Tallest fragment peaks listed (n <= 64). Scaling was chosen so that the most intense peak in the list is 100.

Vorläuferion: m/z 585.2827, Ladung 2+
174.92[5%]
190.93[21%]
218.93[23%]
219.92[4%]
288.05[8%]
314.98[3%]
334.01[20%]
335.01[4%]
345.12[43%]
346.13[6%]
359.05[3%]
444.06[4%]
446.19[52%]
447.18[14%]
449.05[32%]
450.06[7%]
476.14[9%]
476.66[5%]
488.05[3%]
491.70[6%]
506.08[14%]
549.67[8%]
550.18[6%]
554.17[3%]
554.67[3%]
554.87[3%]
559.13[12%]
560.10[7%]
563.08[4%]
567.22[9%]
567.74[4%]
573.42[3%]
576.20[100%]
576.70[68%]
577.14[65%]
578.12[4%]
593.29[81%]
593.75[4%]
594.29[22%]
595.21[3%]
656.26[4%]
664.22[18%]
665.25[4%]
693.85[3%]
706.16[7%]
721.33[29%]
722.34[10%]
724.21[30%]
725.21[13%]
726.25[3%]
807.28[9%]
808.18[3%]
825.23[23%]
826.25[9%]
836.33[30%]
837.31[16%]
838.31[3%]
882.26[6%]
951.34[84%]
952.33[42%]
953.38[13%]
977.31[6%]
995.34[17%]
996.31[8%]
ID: SEKNYMELR
Assignment confidence: very low, 30%
Competing matches: ICQEYSGTLR (very low, 30%); another sequence or form (low, 40%)
Different peptides fit this precursor.
Precursor neutral mass: 1168.551 Da
Peak assignments for the leading candidate:
y1	174.92
y2	288.05
y6	825.23
b3	345.12
b7	882.26
b8	995.34
y6-18	807.28
b8-18	977.31
parent-18^2	576.20
y6 isotope	826.25
b8 isotope	996.31

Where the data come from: The sample was prepared from Homo sapiens. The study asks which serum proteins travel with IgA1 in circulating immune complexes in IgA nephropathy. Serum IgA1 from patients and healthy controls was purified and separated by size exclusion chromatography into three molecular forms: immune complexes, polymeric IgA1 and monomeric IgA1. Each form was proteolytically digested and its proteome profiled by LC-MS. The protease used was trypsin. Precursors were fragmented using CID; instrument: LTQ Orbitrap Velos. Fragment masses are of low resolution, good to about 0.5 m/z.